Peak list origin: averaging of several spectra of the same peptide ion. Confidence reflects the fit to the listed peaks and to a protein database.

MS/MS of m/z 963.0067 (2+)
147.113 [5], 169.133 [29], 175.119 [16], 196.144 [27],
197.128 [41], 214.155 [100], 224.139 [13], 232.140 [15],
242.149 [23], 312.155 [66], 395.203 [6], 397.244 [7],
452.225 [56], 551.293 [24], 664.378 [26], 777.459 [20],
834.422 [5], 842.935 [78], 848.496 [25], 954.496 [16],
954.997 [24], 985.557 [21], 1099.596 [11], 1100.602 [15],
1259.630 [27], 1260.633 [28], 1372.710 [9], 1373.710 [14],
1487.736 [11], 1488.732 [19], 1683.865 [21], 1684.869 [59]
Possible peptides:
  QIPVDIC[Carbamidomethyl]NHALLVGYGR (almost certain)
Mods: carbamidomethylation on C7
Elemental formula: C85H137N25O24S
Bond coverage: 14 of 16
From protein: Putative cation/proton antiporter YbaL (ybaL, P39830)
Location: 411-427
Taxon: Escherichia coli
Explained peaks:
169.133  internal PV-CO
175.119  y1
197.128  internal PV
214.155  a2
224.139  b2-H2O
232.140  y2
242.149  b2
312.155  internal PVD
395.203  y3
452.225  y4
551.293  y5
664.378  y6
777.459  y7
848.496  y8
954.496  precursor-NH3++
954.997  precursor-NH3++ isotope
985.557  y9
1099.596  y10
1100.602  y10 isotope
1259.630  y11
1260.633  y11 isotope
1372.710  y12
1373.710  y12 isotope
1487.736  y13
1488.732  y13 isotope
1683.865  y15

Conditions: The biological material was derived from Escherichia coli. Dissociation method: HCD.